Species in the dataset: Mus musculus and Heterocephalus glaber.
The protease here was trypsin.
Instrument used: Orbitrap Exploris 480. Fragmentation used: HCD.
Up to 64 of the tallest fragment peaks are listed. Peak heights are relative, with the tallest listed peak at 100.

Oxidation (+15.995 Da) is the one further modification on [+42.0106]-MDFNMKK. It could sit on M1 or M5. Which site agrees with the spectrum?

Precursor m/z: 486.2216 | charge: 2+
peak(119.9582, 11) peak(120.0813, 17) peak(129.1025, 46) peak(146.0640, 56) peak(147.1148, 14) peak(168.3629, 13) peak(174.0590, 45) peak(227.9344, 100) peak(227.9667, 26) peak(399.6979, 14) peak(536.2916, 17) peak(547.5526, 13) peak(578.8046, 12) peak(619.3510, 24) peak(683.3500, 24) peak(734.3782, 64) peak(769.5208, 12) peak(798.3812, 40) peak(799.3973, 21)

The modification is placed on M5, which gives [+42.0106]-MDFNM[+15.9949]KK. Evidence: b1 at 174.0590, y5 at 683.3500 and y6 at 798.3812. Fits M5. Does not fit M1.

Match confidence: 98%
Fragment annotation: y1 = 147.11; y4 = 536.29; y5 = 683.35; y6 = 798.38; y6^2 = 399.70; b1 = 174.06; y1-18 = 129.10; a1 = 146.06; immonium F = 120.08